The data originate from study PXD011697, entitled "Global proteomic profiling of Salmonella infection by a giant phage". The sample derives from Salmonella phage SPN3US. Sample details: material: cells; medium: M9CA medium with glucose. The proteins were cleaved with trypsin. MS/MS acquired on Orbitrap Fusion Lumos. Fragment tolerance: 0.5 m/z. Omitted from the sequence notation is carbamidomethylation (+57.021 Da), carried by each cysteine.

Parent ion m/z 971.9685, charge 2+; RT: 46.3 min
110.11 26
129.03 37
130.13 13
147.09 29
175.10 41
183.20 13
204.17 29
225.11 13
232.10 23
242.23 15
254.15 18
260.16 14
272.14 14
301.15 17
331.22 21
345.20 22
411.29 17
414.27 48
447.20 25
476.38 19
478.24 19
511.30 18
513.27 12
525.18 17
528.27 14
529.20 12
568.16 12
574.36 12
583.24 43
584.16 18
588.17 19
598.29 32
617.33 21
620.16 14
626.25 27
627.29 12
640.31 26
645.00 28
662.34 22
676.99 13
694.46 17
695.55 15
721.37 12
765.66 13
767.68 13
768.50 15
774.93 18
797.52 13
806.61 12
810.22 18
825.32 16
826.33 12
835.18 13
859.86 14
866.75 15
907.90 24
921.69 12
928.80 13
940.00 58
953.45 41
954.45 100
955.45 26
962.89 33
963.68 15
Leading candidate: CAISGHSM(ox)GGHGALIM(ox)ALK (near certain, 99%)
PTMs: oxidation on M8 and oxidation on M16
Chemical formula: C80H135N25O25S3
Calculated mass: 1941.9223 Da
Mass error: +0.1 ppm
Share of listed intensity explained: 25%
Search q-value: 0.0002
Observed mass: 1941.922 Da
Residues the ladder does not order: C1-A2, S4-H6, S7-I15
Annotated peaks: 110.11 imm(H); 129.03 y1-H2O; 147.09 y1; 232.10 b2; 260.16 y2; 331.22 y3; 345.20 b3; 414.27 b4-H2O; 478.24 y4; 598.29 a6; 626.25 b6; 627.29 b6 13C; 962.89 prec-H2O++